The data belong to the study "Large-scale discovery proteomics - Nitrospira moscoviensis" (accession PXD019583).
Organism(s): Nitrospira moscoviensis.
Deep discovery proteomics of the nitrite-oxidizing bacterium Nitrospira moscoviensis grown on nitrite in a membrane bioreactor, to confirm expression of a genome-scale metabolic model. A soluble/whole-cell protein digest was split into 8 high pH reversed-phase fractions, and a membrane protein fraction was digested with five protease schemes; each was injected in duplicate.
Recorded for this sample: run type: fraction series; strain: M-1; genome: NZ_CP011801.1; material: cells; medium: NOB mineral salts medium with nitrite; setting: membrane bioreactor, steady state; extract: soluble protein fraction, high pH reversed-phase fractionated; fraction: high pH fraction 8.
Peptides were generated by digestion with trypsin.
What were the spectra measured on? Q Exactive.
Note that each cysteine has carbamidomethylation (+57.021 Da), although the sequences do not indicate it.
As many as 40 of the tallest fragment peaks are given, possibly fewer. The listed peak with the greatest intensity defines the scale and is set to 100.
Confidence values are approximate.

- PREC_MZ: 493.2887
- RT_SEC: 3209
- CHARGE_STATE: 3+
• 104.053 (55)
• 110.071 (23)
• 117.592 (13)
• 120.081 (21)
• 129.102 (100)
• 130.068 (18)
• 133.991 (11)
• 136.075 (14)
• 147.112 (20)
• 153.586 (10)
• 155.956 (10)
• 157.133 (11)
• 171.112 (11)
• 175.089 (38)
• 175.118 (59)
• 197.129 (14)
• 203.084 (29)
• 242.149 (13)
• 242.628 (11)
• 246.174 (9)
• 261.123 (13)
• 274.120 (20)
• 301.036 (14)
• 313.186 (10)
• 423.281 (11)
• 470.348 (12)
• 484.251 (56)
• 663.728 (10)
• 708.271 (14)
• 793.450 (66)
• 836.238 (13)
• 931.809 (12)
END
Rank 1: MAALGIKPVLPPDR 0.90
Modified residues: none
Elemental formula: C67H116N18O17S
Calculated monoisotopic mass: 1476.8487 Da
Error: -3.0 ppm
Taxon: Nitrospira moscoviensis
Precursor neutral mass: 1476.844 Da
Order not shown by the fragments: M1-A2, L4-K7, P8-L10, P11-D13
Explained peaks: 104.053 [immonium M] | 171.112 [internal LG] | 175.089 [a2] | 175.118 [y1] | 197.129 [internal PV] | 203.084 [b2] | 242.149 [internal ALG] | 242.628 [y4++] | 274.120 [b3] | 313.186 [internal AALG] | 484.251 [y4] | 793.450 [y7]